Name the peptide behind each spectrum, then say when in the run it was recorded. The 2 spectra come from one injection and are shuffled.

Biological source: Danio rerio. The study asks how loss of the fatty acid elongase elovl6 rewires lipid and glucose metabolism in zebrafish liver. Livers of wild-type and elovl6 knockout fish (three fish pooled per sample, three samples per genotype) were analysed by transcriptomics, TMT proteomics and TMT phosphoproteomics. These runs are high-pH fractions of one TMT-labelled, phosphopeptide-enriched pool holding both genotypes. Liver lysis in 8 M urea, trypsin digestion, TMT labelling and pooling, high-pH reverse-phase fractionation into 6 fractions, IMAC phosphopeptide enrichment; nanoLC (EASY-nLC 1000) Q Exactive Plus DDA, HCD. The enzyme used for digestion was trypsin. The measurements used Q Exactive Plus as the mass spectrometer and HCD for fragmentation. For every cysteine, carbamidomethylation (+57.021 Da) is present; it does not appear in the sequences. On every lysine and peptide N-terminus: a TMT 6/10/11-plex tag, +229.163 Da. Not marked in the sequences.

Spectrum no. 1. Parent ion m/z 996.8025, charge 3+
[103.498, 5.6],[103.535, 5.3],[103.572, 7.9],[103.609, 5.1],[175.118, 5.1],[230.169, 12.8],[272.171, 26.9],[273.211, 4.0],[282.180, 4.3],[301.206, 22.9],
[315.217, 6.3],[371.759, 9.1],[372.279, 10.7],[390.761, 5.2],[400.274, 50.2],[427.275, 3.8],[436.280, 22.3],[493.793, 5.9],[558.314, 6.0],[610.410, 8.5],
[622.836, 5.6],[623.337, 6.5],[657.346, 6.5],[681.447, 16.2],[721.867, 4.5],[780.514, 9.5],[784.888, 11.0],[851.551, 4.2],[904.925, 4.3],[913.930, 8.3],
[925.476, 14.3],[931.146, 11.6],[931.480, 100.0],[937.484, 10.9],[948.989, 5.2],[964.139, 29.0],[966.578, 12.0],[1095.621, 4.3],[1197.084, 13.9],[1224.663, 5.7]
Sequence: AVPIAVADEEGS(+79.97)ES(+79.97)EEDELKPR
Confidence: firm, 99%
Could also be: n/a
What each peak is:
175.118	y(1) +R
272.171	y(2) +P
315.217	y(3)²⁺ +K
371.759	y(4)²⁺ +L
436.280	y(5)²⁺ +E
493.793	y(6)²⁺ +D
558.314	y(7)²⁺ +E
622.836	y(8)²⁺ +E
301.206	b(1) +A
400.274	b(2) +V
610.410	b(4) +PI
681.447	b(5) +A
780.514	b(6) +V
851.551	b(7) +A
966.578	b(8) +D
1095.621	b(9) +E
1224.663	b(10) +E
427.275	y(5)-H2O²⁺
657.346	y(9)-H3PO4²⁺
721.867	y(10)-H3PO4²⁺
273.211	a(1)
372.279	a(2)
964.139	precursor-H3PO4³⁺
282.180	int PIA
230.169	cleaved tag
623.337	y(8)²⁺ M+1
Retention time: 42.7 min

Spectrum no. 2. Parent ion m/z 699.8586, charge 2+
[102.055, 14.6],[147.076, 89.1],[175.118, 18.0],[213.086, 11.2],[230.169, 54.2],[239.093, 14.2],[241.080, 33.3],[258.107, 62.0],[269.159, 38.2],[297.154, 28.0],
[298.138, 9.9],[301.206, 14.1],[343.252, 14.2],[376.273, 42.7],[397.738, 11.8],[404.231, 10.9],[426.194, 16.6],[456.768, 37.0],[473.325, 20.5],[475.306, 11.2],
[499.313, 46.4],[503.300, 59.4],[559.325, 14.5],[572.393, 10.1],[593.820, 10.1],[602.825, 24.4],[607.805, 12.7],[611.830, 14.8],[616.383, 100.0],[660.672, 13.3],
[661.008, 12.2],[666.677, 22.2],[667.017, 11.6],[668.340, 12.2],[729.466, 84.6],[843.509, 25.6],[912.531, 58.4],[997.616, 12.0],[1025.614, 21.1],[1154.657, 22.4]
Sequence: SSVLLNS(+79.97)LEQ
Confidence: firm, 99%
Could also be: n/a
What each peak is:
147.076	y(1) +Q
404.231	b(2) +SS
503.300	b(3) +V
616.383	b(4) +L
729.466	b(5) +L
843.509	b(6) +N
258.107	y(2)-H2O
912.531	b(7)-H3PO4
1025.614	b(8)-H3PO4
1154.657	b(9)-H3PO4
475.306	a(3)
102.055	imm. E
230.169	cleaved tag
Retention time: 41.1 min